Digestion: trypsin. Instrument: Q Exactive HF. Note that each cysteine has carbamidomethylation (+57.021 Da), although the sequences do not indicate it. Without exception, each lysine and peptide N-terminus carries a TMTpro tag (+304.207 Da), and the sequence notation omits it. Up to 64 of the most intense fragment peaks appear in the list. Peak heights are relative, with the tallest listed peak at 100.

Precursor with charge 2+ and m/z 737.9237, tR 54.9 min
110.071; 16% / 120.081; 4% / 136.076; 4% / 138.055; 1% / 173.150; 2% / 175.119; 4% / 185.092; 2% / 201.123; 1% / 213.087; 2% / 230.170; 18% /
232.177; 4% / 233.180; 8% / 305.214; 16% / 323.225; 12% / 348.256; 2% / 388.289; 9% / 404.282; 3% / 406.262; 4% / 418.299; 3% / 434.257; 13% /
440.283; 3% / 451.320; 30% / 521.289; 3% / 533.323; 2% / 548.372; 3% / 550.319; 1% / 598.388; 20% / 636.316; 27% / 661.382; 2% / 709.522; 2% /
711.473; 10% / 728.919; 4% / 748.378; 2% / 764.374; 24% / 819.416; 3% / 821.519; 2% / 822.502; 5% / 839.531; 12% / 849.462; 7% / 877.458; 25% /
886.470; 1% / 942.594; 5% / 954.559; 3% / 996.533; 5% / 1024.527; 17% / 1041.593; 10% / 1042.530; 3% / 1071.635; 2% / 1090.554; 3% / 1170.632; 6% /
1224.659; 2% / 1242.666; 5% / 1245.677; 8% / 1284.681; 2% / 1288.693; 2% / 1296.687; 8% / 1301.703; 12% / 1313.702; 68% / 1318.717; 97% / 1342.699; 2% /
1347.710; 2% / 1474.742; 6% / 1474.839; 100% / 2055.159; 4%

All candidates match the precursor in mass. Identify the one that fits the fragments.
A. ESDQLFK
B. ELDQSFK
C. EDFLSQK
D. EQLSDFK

The answer is ESDQLFK, option A. Matched b and y ions by option: 12 for A, 7 for B, 5 for C and 7 for D.

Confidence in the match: 99%
Ion assignments: 1474.84 -> precursor, 451.32 -> y1, 636.32 -> b3, 877.46 -> b5, 764.37 -> b4, 598.39 -> y2, 1024.53 -> b6, 305.21 -> intact tag, 434.26 -> b1, 839.53 -> y4, 1041.59 -> y6, 711.47 -> y3, 849.46 -> a5, 822.50 -> y4-NH3, 996.53 -> a6, 120.08 -> imm. F, 406.26 -> a1, 728.92 -> precursor-H2O²⁺, 954.56 -> y5, 521.29 -> b2, 821.52 -> y4-H2O